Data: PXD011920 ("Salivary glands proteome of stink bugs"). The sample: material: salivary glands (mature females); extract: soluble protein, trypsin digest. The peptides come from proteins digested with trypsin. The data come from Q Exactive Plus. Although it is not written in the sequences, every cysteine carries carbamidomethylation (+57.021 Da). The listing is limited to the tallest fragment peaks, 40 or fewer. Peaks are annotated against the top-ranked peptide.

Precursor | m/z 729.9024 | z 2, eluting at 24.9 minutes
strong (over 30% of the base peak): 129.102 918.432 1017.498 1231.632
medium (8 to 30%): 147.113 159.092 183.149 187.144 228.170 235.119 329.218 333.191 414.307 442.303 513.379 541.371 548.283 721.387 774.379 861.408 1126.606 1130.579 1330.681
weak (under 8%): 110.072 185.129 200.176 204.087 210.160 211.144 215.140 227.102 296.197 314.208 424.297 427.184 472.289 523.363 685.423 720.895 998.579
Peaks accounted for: 147.113 y1 +K, 333.191 y2 +W, 548.283 y4 +SQ, 774.379 y6 +PE, 861.408 y7 +S, 918.432 y8 +G, 1017.498 y9 +V, 1130.579 y10 +I, 1231.632 y11 +T, 228.170 b2 +KV, 329.218 b3 +T, 442.303 b4 +I, 541.371 b5 +V, 685.423 b7 +GS, 1126.606 b11, 129.102 y1-H2O, 210.160 b2-H2O, 211.144 b2-NH3, 523.363 b5-H2O, 200.176 a2, 414.307 a4, 513.379 a5, 720.895 p-H2O 2+, 721.387 p-NH3 2+, 187.144 int. TI-CO, 215.140 int. TI, 227.102 int. PE, 296.197 int. VTI-H2O, 314.208 int. VTI, 159.092 imm(W)
Top hit: KVTIVGSPESQWK (0.99)
Modifications: none
Calculated mass: 1457.7878 Da
Precursor mass error: +1.7 ppm
Backbone bonds with an ion: 9 of 12
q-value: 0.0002